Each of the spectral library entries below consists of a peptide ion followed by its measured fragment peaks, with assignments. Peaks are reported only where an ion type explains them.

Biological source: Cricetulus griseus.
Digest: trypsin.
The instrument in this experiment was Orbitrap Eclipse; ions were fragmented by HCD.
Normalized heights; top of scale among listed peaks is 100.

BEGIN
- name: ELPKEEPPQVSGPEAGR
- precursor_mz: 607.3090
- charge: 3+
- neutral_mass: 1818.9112
Product m/z,Height,Ion
175.118,6.9,y(1)
215.138,59.6,a(2)
225.123,9.9,b(2)-H2O
226.119,7.9,internal-PQ
226.154,6.2,internal-PK
243.133,18.9,b(2)
265.139,18.5,y(5)^2+
293.650,5.3,y(6)^2+
303.176,9.6,y(3)
323.171,8.9,internal-PPQ
403.209,9.1,b(7)-H2O^2+
403.705,16.0,b(7)-NH3^2+
484.238,13.3,internal-PKEE
524.772,4.9,b(9)^2+
529.271,24.6,y(5)
547.782,12.9,y(11)^2+
581.289,13.6,internal-PKEEP
586.293,45.5,y(6)
673.324,100.0,y(7)
708.356,15.7,b(6)-H2O
726.362,13.4,b(6)
772.392,43.9,y(8)
789.395,14.0,y(15)^2+
805.407,11.5,b(7)-H2O
823.420,7.9,b(7)
883.430,7.4,y(9)-NH3
900.445,8.9,y(9)
997.494,6.1,y(10)
1030.513,7.0,b(9)-H2O
1048.523,12.1,b(9)
1094.540,5.7,y(11)
END
Confidence in the match: 99%

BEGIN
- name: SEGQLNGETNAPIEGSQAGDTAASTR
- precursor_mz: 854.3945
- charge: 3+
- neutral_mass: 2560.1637
Product m/z,Height,Ion
183.149,15.0,internal-PI-CO
189.087,6.2,a(2)
211.145,12.8,internal-PI
216.098,7.1,internal-TN
217.082,12.4,b(2)
255.109,5.1,internal-GSQ-H2O
273.120,6.1,internal-GSQ
287.138,5.7,internal-TNA
340.187,18.0,internal-PIE
363.199,12.7,y(3)
384.152,9.3,b(4)-H2O
397.208,5.2,internal-PIEG
402.162,15.7,b(4)
434.236,17.1,y(4)
505.275,10.2,y(5)
515.245,9.2,b(5)
606.321,25.0,y(6)
625.794,4.8,y(13)^2+
629.291,6.9,b(6)
721.348,15.1,y(7)
730.851,29.0,y(15)^2+
766.375,8.2,y(16)^2+
778.367,100.0,y(8)
798.340,4.8,b(8)-NH3
815.355,8.5,b(8)
849.405,80.6,y(9)
898.389,6.2,b(9)-H2O
977.462,17.5,y(10)
1030.450,5.7,b(10)
1064.513,14.5,y(11)
1083.479,8.0,b(11)-H2O
1084.455,22.9,b(11)-NH3
1101.477,47.9,b(11)
1103.518,4.3,y(12)-H2O
1121.516,44.9,y(12)
1232.545,6.7,y(13)-H2O
1250.570,20.6,y(13)
1311.641,9.4,b(13)
1440.680,5.9,b(14)
1442.708,6.3,y(15)-H2O
1460.701,16.3,y(15)
END
Confidence in the match: 99%

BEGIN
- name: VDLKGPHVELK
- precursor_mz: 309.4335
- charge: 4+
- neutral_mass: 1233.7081
Product m/z,Height,Ion
129.102,100.0,y(1)-H2O
130.086,25.1,y(1)-NH3
147.112,49.0,y(1)
215.101,6.1,b(2)
242.186,5.1,y(2)-H2O
260.196,29.7,y(2)
340.879,16.9,y(9)^3+
371.231,13.4,y(3)-H2O
379.219,23.2,y(10)^3+
389.242,6.6,y(3)
390.224,35.2,y(7)^2+
445.762,7.0,y(8)-NH3^2+
454.272,34.4,y(8)^2+
488.309,7.7,y(4)
761.431,9.9,y(7)-H2O
779.438,8.9,y(7)
END
Confidence in the match: 99%